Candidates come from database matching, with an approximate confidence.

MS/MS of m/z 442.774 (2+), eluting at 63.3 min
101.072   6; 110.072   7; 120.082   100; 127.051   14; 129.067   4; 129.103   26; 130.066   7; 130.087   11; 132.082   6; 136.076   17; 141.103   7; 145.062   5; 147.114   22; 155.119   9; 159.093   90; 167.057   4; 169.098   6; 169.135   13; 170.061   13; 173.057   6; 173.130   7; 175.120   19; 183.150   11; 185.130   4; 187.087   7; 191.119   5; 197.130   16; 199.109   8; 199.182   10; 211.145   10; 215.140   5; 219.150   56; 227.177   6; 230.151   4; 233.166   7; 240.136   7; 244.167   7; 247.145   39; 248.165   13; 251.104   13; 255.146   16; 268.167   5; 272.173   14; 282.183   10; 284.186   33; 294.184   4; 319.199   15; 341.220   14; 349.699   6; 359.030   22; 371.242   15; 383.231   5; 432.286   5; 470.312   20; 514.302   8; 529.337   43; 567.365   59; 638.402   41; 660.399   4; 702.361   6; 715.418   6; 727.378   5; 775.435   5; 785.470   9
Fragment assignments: 120.082: immonium F, 141.103: internal AP-CO, 169.098: internal AP, 169.135: internal PV-CO, 175.120: y1, 197.130: internal PV, 219.150: a2, 247.145: b2, 255.146: y2-NH3, 268.167: internal APV, 272.173: y2, 284.186: y5(2+), 371.242: y3, 470.312: y4, 514.302: b5, 567.365: y5, 638.402: y6, 785.470: y7
Peptide: VFAPVVPR
Confidence: almost certain
Theoretical neutral mass: 883.5280 Da
Backbone bonds with an ion: 7 of 7
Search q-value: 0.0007
Protein's organism: Candida albicans
Neutral mass: 883.533 Da
Termini: one end was not made by the enzyme

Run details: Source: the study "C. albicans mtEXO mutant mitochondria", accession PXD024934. Sample organism: Candida albicans. Experimental condition: material: isolated mitochondria; extract: FASP trypsin digest. The proteins were cleaved with trypsin. Instrument used: LTQ Orbitrap Elite. Fragmentation used: HCD.